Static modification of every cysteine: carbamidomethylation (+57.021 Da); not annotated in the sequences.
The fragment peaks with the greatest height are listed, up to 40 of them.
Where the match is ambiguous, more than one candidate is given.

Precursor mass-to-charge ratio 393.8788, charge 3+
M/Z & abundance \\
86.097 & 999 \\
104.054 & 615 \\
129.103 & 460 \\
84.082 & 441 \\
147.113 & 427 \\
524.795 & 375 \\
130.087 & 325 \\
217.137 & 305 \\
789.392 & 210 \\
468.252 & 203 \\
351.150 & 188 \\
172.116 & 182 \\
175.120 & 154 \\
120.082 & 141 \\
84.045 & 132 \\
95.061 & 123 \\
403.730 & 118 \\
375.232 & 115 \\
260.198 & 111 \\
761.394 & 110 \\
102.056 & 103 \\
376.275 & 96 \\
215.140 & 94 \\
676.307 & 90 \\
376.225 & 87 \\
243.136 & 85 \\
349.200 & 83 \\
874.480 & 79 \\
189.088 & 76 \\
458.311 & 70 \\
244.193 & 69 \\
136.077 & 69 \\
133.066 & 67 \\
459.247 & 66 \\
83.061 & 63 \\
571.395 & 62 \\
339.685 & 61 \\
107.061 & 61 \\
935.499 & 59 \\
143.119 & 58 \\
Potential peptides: {"MLEDRFQLK": "99%"}
Mods: none | Monoisotopic mass: 1178.6118 Da | Intensity explained: 70% | Bonds covered: 5 of 8 | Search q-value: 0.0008 | Organism: Mus musculus | Precursor neutral mass: 1178.615 Da | Order taken from the database: D4-Q7
What each peak is: 86.097: L/I immonium | 104.054: M immonium | 129.103: y1-H2O | 84.082: K-NH3 immonium | 147.113: y1 | 524.795: y8^2 | 130.087: y1-NH3 | 217.137: a2 | 468.252: y7^2 | 120.082: F immonium | 84.045: E-H2O immonium | 403.730: y6^2 | 260.198: y2 | 102.056: E immonium | 215.140: LE-CO internal | 243.136: LE internal | 459.247: y7-H2O^2 | 935.499: y7

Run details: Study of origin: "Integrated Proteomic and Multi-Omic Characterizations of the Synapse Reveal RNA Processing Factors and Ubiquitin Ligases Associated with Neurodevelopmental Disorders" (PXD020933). Species listed for the study: Homo sapiens and Mus musculus. Sample conditions: material: cortex; genotype: wild type; treatment: immunoprecipitation with anti-CUL3; time: adult; extract: immunoprecipitate. The protease here was trypsin. Instrument and fragmentation method: Q Exactive, HCD.